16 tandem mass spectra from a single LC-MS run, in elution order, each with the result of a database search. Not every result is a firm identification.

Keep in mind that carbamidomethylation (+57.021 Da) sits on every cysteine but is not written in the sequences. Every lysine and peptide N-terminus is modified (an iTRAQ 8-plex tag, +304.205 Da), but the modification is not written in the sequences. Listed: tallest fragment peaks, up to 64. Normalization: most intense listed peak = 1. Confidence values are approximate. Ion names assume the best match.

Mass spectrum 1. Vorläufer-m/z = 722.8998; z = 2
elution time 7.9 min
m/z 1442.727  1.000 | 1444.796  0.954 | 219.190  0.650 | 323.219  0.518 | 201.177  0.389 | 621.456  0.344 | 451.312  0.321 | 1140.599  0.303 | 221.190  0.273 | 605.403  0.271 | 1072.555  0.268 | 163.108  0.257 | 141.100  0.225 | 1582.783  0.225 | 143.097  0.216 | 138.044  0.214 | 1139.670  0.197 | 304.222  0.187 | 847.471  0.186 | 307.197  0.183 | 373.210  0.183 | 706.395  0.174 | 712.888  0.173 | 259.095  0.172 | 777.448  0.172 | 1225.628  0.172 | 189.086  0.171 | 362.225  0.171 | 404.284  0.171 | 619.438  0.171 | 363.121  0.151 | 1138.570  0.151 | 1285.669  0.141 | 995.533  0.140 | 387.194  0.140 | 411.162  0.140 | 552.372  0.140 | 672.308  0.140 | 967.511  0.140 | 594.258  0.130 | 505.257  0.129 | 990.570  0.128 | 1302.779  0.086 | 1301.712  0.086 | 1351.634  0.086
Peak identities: -
Peptide matches: unknown

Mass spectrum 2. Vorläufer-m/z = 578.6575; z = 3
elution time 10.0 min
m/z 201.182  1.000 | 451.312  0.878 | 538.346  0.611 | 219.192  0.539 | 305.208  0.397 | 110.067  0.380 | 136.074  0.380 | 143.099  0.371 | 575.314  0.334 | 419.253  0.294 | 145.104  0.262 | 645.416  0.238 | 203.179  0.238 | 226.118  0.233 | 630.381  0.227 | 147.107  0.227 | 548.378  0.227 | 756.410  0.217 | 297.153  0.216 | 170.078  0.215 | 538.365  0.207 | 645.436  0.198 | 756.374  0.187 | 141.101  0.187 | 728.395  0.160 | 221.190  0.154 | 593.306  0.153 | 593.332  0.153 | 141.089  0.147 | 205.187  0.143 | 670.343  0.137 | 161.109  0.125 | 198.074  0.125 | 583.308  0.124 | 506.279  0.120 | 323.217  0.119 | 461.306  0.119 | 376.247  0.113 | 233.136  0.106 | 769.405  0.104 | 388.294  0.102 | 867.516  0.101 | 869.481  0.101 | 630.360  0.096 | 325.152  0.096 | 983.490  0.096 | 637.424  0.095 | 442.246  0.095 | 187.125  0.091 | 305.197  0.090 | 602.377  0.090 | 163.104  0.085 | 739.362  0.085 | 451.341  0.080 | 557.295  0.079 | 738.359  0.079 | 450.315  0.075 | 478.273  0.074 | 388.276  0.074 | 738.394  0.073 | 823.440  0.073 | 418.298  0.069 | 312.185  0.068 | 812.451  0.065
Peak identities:
mz,ion
451.312,y1
538.346,y2
637.424,y3
419.253,b1
506.279,b2
593.306,b3
756.374,b4
869.481,b5
983.490,b6
575.314,b3-H2O
738.359,b4-H2O
739.362,b4-NH3
136.074,imm(Y)
305.208,tag ion
Peptide matches:
1) NSSYLNNVSK (0.95)
PTMs: only the fixed ones

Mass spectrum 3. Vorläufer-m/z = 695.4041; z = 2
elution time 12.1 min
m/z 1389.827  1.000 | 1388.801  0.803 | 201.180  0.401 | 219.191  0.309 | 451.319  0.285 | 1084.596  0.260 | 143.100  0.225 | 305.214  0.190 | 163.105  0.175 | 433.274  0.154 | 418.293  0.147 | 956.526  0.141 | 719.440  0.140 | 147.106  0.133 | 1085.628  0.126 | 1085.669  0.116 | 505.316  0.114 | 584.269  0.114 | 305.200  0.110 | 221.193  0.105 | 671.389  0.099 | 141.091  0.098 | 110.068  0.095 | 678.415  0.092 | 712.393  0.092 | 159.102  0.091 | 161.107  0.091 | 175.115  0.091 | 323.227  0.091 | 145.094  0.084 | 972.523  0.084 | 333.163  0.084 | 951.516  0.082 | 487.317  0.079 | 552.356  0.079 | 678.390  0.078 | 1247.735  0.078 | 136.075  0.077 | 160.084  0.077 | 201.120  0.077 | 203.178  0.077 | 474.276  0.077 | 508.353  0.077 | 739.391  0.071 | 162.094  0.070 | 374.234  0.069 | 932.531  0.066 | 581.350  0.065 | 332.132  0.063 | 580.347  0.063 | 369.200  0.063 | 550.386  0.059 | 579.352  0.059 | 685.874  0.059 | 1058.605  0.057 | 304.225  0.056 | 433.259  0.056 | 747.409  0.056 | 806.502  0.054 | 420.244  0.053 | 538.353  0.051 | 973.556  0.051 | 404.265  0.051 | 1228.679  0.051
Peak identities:
mz,ion
451.319,y1
550.386,y2
972.523,y6
418.293,b1
739.391,b4
Peptide matches:
1) LM[+15.9949]SSTVK (0.20)
2) LSFEASK (0.15)
3) another sequence or form (0.65)
Different peptides fit this precursor.

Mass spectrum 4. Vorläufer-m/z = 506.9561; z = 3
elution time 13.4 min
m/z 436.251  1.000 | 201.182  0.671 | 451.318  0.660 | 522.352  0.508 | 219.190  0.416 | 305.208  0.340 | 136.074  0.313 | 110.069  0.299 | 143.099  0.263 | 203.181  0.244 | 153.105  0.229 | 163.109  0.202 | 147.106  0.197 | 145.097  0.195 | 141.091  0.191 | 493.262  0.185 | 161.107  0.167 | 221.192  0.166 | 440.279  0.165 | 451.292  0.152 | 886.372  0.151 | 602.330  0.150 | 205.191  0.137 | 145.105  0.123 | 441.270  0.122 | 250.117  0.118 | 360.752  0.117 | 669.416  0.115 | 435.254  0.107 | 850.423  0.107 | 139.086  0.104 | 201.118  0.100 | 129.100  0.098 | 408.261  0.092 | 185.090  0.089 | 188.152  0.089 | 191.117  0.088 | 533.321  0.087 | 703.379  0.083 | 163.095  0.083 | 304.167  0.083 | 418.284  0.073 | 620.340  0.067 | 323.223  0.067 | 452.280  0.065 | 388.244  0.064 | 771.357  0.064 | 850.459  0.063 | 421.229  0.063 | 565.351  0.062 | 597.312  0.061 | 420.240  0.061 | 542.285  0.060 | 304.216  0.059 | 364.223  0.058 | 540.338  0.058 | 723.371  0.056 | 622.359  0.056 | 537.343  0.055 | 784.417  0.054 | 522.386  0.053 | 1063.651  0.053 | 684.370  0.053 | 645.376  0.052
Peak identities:
mz,ion
451.318,y1
522.352,y2
669.416,y3
436.251,b1
620.340,b3
850.423,b5
602.330,b3-H2O
703.379,b4-H2O
408.261,a1
Peptide matches:
1) MPSTEFAK (0.80)
2) another sequence or form (0.20)

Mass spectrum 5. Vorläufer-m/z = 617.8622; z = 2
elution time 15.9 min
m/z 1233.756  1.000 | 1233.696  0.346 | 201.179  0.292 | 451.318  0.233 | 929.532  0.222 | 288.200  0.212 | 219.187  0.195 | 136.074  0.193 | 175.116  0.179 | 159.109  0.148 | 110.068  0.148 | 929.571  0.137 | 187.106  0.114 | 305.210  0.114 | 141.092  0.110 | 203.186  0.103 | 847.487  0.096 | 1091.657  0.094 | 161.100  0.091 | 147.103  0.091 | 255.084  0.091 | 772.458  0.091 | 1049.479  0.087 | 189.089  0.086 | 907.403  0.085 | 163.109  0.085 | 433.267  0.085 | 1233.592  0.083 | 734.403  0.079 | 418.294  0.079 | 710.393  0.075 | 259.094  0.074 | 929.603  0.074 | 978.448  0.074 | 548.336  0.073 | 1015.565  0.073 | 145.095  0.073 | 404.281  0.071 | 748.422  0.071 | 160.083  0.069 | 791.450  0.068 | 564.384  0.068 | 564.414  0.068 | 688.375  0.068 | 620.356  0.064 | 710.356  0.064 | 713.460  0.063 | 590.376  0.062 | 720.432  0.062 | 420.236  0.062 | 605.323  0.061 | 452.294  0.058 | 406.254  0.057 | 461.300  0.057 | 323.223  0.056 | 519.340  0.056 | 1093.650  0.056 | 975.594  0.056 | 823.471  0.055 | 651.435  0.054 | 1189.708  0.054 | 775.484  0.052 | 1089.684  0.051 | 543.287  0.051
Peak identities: -
Peptide matches: none found

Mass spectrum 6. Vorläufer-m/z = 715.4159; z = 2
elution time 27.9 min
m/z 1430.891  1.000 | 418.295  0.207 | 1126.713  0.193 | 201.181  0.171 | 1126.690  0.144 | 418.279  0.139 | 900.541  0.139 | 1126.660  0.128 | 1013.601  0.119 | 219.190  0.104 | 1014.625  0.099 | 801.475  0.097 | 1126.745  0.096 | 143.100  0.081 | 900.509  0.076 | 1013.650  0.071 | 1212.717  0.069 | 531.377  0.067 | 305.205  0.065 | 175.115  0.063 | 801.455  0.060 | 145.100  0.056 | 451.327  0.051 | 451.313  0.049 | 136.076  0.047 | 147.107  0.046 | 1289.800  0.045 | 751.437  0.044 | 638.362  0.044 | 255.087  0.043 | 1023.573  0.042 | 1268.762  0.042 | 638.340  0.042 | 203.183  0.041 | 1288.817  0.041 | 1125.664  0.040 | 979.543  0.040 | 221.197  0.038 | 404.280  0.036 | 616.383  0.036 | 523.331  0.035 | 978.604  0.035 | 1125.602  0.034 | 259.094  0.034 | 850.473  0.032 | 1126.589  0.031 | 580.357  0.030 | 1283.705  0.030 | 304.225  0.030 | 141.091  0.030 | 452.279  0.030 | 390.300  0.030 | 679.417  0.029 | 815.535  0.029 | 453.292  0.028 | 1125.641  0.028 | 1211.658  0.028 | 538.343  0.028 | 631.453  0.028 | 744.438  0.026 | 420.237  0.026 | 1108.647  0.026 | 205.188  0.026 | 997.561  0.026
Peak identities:
mz,ion
451.313,y1
580.357,y2
679.417,y3
452.279,b1
638.340,b3
751.437,b4
979.543,b6
Peptide matches:
1) FADLVEK (0.60)
2) another sequence or form (0.40)

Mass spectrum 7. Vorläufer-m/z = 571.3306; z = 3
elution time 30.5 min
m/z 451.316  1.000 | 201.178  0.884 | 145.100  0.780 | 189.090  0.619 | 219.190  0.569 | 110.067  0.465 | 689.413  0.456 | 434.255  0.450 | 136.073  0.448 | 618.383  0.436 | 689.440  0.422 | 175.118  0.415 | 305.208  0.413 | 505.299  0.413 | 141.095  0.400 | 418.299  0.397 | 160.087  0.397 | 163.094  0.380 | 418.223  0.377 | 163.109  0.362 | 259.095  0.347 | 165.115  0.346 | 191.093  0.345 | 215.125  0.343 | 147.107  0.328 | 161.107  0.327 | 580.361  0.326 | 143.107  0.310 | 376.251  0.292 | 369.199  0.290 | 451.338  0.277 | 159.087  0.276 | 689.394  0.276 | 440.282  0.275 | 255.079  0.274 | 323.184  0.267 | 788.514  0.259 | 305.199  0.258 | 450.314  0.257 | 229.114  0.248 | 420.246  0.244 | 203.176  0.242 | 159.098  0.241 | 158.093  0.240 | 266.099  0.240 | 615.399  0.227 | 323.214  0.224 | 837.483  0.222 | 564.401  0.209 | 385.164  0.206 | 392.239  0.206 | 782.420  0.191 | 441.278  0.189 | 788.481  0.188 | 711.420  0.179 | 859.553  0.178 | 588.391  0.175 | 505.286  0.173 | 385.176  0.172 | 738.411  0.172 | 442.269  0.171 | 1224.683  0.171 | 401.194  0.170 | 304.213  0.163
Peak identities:
mz,ion
451.316,y1
580.361,y2
434.255,b1
505.286,b2
618.383,b3
689.413,b4
788.481,b5
Peptide matches:
1) EALAVAAAMEK (0.90)
PTMs: only the fixed ones

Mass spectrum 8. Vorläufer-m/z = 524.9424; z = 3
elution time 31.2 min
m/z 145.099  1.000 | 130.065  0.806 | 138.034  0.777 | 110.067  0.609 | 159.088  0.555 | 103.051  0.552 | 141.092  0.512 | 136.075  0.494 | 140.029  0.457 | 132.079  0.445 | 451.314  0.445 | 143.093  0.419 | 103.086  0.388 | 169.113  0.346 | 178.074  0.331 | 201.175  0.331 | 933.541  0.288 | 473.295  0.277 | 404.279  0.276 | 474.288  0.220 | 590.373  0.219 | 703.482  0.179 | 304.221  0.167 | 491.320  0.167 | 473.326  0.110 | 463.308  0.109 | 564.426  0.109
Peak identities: -
Peptide matches: no reliable match

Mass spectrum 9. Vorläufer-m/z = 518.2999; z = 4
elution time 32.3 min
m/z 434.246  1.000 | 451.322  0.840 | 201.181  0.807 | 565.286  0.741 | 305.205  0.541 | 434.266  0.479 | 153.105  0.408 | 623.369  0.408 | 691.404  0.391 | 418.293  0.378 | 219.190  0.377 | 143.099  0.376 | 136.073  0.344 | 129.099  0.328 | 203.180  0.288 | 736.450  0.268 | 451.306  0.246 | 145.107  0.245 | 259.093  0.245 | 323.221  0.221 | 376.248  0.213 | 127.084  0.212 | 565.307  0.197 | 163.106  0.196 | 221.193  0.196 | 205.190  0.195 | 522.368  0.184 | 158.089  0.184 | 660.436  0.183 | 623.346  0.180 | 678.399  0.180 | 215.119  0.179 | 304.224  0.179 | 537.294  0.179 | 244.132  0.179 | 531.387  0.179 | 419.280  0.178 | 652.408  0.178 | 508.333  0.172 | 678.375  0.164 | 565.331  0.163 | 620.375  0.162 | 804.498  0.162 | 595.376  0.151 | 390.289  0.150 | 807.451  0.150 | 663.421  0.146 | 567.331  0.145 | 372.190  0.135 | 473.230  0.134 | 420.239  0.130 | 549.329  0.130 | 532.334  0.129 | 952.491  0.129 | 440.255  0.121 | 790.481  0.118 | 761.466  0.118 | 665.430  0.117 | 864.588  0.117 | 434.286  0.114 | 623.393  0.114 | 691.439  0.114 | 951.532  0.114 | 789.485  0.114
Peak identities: -
Peptide matches: no confident match

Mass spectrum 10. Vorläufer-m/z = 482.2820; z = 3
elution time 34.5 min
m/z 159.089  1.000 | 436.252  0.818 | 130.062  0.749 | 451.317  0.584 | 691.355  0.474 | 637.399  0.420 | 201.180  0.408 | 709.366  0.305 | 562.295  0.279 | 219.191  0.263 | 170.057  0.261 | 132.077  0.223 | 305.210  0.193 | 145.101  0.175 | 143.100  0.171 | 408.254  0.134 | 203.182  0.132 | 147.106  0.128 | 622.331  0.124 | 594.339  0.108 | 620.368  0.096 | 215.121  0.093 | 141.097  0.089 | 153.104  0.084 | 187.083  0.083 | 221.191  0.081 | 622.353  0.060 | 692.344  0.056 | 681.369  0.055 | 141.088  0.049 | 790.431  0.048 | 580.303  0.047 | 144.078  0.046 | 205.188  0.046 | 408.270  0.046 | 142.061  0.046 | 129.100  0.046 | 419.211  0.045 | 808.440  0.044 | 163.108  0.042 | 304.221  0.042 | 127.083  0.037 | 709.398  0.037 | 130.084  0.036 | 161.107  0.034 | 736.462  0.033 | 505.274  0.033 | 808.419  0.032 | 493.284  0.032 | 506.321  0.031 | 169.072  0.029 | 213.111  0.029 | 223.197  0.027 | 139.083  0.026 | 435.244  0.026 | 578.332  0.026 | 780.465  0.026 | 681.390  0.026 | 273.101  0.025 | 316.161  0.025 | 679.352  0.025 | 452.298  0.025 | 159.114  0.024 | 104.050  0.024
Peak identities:
mz,ion
451.317,y1
436.252,b1
622.331,b2
709.366,b3
691.355,b3-H2O
408.254,a1
594.339,a2
681.369,a3
159.089,imm(W)
305.210,tag ion
Peptide matches:
1) MWSGDIK (0.30)
2) another sequence or form (0.70)

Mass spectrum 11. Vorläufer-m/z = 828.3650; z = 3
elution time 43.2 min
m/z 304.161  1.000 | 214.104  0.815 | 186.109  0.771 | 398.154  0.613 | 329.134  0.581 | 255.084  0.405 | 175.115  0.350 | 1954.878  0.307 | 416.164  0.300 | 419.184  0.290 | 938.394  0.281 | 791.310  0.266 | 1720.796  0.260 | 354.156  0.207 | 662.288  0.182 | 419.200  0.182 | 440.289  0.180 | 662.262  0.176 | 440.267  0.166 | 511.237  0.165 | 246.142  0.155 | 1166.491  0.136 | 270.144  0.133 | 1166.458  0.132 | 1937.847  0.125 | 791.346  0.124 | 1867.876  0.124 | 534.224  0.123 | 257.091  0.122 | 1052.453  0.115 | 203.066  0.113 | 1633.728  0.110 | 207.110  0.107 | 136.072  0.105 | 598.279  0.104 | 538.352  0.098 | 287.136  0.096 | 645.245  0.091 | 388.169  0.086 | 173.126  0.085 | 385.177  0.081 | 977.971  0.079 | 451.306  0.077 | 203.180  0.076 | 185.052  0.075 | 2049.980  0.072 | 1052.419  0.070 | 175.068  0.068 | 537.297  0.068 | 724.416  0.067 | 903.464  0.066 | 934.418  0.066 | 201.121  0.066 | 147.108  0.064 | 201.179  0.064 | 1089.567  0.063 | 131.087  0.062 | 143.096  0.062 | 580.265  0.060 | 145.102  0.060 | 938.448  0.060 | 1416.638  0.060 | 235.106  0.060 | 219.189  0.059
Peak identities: -
Peptide matches: unidentified

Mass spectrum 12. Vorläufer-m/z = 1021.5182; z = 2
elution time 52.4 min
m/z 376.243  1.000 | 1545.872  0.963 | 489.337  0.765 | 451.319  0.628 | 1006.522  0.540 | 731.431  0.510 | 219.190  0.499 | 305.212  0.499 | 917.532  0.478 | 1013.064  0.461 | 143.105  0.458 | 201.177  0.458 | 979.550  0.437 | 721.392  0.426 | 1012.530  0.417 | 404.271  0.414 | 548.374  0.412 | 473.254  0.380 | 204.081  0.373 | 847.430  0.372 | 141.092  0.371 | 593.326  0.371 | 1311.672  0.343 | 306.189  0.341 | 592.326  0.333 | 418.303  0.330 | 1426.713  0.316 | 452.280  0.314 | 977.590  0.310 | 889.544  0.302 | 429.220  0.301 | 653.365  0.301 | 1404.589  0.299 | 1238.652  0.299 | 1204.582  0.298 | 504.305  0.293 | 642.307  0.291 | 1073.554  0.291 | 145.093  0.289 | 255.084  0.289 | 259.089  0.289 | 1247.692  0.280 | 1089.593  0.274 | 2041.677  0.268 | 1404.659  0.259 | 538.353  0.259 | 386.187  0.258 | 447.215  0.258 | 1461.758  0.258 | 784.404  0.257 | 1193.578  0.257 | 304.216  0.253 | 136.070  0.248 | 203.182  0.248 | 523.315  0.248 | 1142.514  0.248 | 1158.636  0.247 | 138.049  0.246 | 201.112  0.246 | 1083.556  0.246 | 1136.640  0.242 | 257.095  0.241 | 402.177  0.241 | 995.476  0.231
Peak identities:
mz,ion
592.326,y5
1311.672,y10
376.243,b1
489.337,b2
731.431,b4
917.532,b5
1158.636,b7
995.476,y8-NH3
1012.530,p-H2O++
305.212,tag ion
Peptide matches:
1) AIQNWIQYEGNVFR (0.50)
2) another sequence or form (0.50)

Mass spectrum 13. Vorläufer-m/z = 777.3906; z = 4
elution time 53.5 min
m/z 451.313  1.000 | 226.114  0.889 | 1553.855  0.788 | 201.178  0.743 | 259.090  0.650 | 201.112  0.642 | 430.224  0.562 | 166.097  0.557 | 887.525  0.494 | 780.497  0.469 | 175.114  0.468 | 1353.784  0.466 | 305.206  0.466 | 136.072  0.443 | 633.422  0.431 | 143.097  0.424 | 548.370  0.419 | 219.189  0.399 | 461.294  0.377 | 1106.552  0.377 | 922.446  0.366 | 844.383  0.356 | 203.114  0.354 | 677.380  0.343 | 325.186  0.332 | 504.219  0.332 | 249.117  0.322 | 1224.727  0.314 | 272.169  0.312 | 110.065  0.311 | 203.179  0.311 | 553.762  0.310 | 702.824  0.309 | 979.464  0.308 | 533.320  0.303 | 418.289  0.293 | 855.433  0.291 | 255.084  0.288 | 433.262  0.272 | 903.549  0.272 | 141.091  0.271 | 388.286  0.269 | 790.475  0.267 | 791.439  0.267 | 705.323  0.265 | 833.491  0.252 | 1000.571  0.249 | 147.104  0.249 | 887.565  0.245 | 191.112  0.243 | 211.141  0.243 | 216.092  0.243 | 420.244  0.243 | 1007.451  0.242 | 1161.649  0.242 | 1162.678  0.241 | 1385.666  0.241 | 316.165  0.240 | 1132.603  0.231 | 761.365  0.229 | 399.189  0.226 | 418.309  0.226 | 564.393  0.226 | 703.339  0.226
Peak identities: -
Peptide matches: no peptide assigned

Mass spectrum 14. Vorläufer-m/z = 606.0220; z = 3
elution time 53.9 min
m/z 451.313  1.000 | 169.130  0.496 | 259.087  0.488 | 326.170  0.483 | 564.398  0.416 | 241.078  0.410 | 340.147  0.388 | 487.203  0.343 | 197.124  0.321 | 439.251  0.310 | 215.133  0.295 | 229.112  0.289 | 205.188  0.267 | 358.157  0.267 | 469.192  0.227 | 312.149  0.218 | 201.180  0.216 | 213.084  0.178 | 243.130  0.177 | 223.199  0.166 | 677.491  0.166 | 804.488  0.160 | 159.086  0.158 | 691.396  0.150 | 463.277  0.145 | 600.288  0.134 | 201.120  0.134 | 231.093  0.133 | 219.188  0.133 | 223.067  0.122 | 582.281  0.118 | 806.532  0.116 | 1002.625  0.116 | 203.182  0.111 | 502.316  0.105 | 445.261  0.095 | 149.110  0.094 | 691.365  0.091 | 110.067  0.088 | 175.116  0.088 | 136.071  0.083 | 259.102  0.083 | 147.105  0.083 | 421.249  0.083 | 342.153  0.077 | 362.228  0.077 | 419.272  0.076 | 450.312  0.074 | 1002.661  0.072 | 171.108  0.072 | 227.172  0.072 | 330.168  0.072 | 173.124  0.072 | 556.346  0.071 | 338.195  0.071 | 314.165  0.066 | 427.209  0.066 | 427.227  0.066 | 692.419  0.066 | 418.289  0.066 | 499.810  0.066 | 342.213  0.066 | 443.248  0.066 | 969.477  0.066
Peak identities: -
Peptide matches: no reliable match

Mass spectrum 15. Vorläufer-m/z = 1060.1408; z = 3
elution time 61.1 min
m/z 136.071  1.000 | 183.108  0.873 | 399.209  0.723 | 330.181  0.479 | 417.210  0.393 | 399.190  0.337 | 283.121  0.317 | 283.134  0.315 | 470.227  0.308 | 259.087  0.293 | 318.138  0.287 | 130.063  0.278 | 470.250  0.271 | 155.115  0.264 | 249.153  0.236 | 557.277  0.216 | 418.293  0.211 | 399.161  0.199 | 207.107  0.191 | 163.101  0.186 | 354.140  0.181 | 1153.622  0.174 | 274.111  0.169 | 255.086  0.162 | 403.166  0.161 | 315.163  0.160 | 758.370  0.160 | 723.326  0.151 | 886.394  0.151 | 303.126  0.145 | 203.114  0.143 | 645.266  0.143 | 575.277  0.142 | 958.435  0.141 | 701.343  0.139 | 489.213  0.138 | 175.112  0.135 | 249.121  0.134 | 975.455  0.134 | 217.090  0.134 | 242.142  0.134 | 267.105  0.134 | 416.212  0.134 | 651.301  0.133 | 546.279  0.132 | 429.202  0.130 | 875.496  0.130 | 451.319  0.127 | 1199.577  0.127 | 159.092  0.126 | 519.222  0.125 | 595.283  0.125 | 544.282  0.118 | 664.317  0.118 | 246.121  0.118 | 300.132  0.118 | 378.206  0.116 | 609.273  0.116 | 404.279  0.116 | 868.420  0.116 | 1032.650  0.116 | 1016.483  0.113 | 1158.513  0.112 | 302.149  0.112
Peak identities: -
Peptide matches: unknown

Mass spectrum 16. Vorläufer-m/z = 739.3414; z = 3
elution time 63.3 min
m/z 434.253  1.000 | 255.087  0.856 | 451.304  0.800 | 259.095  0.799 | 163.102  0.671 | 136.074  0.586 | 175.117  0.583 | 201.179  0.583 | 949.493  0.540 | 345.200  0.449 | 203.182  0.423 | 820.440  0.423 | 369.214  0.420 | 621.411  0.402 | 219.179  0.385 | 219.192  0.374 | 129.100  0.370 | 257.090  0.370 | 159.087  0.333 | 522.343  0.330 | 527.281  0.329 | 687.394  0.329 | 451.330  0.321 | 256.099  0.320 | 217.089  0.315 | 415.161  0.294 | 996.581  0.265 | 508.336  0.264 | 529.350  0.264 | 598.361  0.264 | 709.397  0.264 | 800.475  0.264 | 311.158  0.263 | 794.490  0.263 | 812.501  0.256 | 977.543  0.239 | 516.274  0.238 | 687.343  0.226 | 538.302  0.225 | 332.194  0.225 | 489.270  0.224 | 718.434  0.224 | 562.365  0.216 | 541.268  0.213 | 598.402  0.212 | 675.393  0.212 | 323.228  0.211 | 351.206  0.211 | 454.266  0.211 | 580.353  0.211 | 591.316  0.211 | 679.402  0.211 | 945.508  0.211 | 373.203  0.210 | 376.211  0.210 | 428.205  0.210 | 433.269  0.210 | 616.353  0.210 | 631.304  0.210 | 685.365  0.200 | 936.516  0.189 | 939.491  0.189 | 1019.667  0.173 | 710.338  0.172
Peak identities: -
Peptide matches: no confident match

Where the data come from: Source organism: Arachis hypogaea. Proteomic identification and quantitation of peanut shells under different treatment conditions. Samples were iTRAQ-labelled, pooled into two multiplexed sets, and each set was separated into high-pH reversed-phase fractions analysed by LC-MS/MS. The sample: run type: fraction series; material: shell; extract: high-pH reversed-phase peptide fraction; itraq channels: mixed treatment conditions. Cleaved with trypsin. Run on TripleTOF 5600.